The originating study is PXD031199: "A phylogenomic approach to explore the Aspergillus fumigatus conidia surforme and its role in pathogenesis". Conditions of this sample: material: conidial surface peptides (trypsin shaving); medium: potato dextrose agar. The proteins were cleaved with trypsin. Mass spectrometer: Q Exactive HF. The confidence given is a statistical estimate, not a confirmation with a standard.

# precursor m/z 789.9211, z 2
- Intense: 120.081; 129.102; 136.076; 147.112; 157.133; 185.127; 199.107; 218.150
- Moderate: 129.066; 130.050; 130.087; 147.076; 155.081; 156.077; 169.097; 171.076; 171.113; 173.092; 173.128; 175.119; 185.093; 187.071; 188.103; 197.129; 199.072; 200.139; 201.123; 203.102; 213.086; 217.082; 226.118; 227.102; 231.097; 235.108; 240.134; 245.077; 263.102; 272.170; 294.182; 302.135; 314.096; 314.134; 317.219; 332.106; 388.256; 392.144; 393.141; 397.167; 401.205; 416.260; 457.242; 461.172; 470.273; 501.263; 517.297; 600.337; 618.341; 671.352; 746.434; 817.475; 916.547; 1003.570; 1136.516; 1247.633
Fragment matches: y1 147.112 | y2 218.150 | y3 317.219 | y4 388.256 | y5 517.297 | y6 618.341 | y7 746.434 | y8 817.475 | y9 916.547 | y10 1003.570 | y12 1247.633 | b2 185.127 | y1-H2O 129.102 | y1-NH3 130.087 | y2-H2O 200.139 | y2-NH3 201.123 | y6-H2O 600.337 | a2 157.133 | int. VA 171.113 | int. ES-H2O 199.072 | int. TE-CO 203.102 | int. TE-H2O 213.086 | int. ES 217.082 | int. TE 231.097 | int. FD-CO 235.108 | int. DE 245.077 | int. FD 263.102 | int. TEA 302.135 | int. DES-H2O 314.096 | int. DES 332.106 | int. FDE 392.144 | immonium F 120.081
Peptide: ALFDESVAKTEAVAK
Chance of being right: 0.99
Could also be: none found
Precursor mass error: -1.5 ppm | Matched intensity: 63% | Bond coverage: 12 of 14 | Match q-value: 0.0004 | Neutral mass: 1577.828 Da | Order taken from the database: A1-L2, D4-E5